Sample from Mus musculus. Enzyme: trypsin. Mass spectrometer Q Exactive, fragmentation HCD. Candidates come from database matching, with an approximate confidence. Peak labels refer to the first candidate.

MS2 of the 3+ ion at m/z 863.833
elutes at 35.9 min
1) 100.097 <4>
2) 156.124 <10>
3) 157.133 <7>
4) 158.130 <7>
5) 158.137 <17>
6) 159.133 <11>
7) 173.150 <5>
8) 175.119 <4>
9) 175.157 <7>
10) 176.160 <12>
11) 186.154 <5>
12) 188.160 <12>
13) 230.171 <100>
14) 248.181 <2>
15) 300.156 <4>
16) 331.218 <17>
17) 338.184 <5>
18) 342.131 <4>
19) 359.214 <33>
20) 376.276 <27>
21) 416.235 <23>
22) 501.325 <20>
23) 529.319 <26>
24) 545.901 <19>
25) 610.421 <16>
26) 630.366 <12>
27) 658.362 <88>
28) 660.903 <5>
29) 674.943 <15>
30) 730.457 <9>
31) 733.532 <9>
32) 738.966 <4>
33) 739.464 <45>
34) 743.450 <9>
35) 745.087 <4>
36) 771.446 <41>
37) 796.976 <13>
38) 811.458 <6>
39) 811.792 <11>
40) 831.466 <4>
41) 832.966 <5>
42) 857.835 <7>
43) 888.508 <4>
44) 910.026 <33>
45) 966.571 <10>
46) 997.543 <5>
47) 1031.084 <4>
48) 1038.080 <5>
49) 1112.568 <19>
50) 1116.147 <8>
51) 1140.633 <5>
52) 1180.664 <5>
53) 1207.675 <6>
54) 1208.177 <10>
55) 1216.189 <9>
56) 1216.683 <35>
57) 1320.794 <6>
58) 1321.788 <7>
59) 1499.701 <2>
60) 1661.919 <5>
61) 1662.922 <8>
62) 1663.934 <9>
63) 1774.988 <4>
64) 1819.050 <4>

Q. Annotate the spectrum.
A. [(376.276, "y1 +K[TMT6plex]"), (733.532, "y2 +K[TMT6plex]"), (545.901, "y3 2+ +K[TMT6plex]"), (610.421, "y4 2+ +E"), (674.943, "y5 2+ +E"), (739.464, "y6 2+ +E"), (796.976, "y7 2+ +D"), (1819.050, "y9 +PE"), (910.026, "y9 2+"), (966.571, "y10 2+ +L"), (1031.084, "y11 2+ +E"), (1116.147, "y13 2+ +GL"), (359.214, "b1 +[TMT6plex]-E"), (416.235, "b2 +G"), (529.319, "b3 +L"), (658.362, "b4 +E"), (771.446, "b5 +L"), (997.543, "b7 +PE"), (1112.568, "b8 +D"), (1499.701, "b11 +EEE"), (730.457, "y6-H2O 2+"), (331.218, "a1"), (501.325, "a3"), (630.366, "a4"), (743.450, "a5"), (857.835, "parent-H2O 3+"), (300.156, "int GLE"), (342.131, "int PED"), (230.171, "intact tag")]

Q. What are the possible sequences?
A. [TMT6plex]-EGLELPEDEEEK[TMT6plex]K[TMT6plex]K[TMT6plex] 99%

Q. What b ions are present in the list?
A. b1, b2, b3, b4, b5, b7, b8 and b11.

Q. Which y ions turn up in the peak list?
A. y1, y2, y3, y4, y5, y6, y7, y9, y10, y11 and y13.

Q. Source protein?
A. Heat shock protein HSP 90-alpha (Hsp90aa1, P07901), residues 548 to 561 (other genes whose proteins hold it: 1).